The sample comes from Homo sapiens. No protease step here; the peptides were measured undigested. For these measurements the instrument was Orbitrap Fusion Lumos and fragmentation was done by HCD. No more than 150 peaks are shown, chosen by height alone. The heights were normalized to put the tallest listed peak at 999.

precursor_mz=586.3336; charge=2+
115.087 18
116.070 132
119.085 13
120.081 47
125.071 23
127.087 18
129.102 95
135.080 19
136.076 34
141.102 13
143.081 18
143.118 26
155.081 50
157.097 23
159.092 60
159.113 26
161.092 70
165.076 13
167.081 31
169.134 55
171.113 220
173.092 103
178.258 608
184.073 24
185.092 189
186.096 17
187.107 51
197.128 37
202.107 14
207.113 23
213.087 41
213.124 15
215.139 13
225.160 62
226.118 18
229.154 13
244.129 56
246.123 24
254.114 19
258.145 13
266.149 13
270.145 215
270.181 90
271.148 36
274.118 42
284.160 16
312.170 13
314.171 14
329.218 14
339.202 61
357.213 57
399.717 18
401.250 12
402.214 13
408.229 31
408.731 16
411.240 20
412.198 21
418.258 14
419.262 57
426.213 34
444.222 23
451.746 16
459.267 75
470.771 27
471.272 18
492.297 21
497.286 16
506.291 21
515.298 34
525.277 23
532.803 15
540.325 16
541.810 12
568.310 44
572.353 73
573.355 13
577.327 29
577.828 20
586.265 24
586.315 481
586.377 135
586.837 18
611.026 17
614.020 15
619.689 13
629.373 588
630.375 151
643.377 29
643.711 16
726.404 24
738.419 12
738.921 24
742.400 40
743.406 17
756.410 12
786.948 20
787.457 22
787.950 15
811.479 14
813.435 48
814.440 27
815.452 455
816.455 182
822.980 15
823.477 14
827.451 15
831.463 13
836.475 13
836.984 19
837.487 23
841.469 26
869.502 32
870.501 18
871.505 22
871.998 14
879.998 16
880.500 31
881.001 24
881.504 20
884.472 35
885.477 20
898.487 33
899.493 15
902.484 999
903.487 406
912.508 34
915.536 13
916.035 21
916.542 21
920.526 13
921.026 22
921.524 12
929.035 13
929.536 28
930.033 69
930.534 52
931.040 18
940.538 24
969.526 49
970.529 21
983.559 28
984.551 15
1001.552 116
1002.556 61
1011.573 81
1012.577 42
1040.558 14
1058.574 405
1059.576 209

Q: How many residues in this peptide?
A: A total of 12 residues.

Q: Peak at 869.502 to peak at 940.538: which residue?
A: Difference 71.036, in line with alanine (A) (residue mass 71.037).

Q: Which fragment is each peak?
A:
mz,ion
161.092,y2 +AA
459.267,y5 +RAA
572.353,y6 +L
629.373,y7 +G
815.452,y8 +W
408.229,y8++
902.484,y9 +S
451.746,y9++
1001.552,y10 +V
1058.574,y11 +G
171.113,b2 +IG
270.181,b3 +V
357.213,b4 +S
869.502,b8
940.538,b9 +A
470.771,b9++
1011.573,b10 +A
506.291,b10++
541.810,b11++ +A
143.081,y2-H2O
399.717,y8-NH3++
884.472,y9-H2O
1040.558,y11-H2O
339.202,b4-H2O
525.277,b5-H2O
497.286,b10-H2O++
532.803,b11-H2O++
143.118,a2
329.218,a4
577.327,prec-H2O++
129.102,int GV-CO
157.097,int GV
159.113,int VS-CO
187.107,int VS
226.118,int GVS-H2O
244.129,int GVS
246.123,int SW-CO
274.118,int SW
444.222,int SWGL
159.092,Imm-W
408.731,y8++ M+1
471.272,b9++ M+1
573.355,y6 M+1
577.828,prec-H2O++ M+1
630.375,y7 M+1
816.455,y8 M+1
870.501,b8 M+1
885.477,y9-H2O M+1
903.487,y9 M+1
1002.556,y10 M+1
1012.577,b10 M+1
1059.576,y11 M+1

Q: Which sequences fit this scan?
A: IGVSWGLRAAAA, probability 0.99

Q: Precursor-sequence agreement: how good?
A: Taking 586.3327 as the calculated m/z, the error equals +1.5 ppm.

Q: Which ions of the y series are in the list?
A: y2, y5, y6, y7, y8, y9, y10 and y11.

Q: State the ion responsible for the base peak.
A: At m/z 902.484 the ion is y9, which denotes the last 9 residues (SWGLRAAAA), charge 1+.

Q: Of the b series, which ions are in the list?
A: b2, b3, b4, b8, b9, b10 and b11.